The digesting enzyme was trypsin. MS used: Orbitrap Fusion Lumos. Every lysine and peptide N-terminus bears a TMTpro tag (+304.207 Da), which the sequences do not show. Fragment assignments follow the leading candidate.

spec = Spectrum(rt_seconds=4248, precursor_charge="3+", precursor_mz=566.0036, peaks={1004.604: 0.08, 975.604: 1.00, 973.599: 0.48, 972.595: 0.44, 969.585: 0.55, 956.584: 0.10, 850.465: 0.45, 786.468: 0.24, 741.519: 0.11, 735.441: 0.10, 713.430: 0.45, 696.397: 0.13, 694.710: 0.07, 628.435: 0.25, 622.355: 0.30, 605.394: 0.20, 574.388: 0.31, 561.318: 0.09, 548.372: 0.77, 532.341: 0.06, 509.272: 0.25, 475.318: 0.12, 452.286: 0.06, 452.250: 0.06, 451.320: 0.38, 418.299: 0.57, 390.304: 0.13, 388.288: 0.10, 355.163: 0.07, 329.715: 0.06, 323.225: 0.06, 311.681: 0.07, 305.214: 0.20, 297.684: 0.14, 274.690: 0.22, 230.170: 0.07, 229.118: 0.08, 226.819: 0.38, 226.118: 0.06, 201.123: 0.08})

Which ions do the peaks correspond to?
451.320: y1+ +K; 548.372: y2+ +P; 274.690: y2++; 452.250: b1+ +M[+15.9949]; 509.272: b2+ +G; 622.355: b3+ +L; 735.441: b4+ +L; 850.465: b5+ +D; 786.468: b5-CH4SO+; 305.214: tag ion

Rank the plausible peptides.
M[+15.9949]GLLDIGQPK (confidence 98%)

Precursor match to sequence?
m/z (calc) = 566.0035; error = +0.2 ppm.

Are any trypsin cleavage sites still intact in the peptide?
Missed sites: 0.